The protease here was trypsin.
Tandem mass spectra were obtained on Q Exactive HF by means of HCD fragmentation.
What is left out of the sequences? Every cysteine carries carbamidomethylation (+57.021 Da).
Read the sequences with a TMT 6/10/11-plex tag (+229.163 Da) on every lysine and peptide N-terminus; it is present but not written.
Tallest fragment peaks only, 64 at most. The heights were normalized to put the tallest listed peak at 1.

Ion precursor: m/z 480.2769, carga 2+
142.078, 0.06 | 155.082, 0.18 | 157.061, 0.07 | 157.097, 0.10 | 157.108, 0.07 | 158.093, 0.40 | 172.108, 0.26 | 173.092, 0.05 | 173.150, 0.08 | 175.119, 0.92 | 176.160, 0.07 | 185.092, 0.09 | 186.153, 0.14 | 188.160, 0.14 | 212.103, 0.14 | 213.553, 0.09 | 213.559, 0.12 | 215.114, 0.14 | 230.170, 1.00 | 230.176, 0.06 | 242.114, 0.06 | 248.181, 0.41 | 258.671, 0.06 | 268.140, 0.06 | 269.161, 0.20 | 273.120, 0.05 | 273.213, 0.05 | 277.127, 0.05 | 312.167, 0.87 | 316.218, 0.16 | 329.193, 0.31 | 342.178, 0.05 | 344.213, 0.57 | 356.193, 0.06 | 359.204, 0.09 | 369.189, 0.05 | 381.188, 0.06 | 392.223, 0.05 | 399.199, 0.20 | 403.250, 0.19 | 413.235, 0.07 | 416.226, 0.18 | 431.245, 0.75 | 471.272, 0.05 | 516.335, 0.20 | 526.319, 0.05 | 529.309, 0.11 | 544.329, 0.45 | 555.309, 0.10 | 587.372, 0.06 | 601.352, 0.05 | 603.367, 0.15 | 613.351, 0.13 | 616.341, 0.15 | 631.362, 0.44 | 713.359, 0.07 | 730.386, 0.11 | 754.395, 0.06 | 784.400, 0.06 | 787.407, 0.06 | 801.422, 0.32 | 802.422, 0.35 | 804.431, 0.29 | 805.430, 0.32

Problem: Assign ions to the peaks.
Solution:
- cleaved tag, 230.170
- y1, 175.119
- y3-NH3, 312.167
- b2, 431.245
- b1, 344.213
- b3, 544.329
- b4, 631.362
- y1-NH3, 158.093
- y3, 329.193
- a3, 516.335
- y4-NH3, 399.199
- a2, 403.250
- y4, 416.226
- PG internal, 155.082
- a1, 316.218
- y6, 616.341
- a4, 603.367
- y2-NH3, 215.114
- b4-H2O, 613.351
- y5, 529.309
- SP-CO internal, 157.097
- SP internal, 185.092
- y1-H2O, 157.108
- b2-H2O, 413.235
- SPG internal, 242.114
- b3-H2O, 526.319
- precursor-H2O^2+, 471.272

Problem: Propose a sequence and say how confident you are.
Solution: {"NSISPGR": "95%"}

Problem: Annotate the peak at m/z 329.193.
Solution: The identity of the m/z 329.193 peak is y3: the last 3 residues (PGR), charge 1+.

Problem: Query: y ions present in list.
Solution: y1, y3, y4, y5 and y6.

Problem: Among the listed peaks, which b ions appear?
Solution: b1, b2, b3 and b4.

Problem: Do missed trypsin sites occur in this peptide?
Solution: No.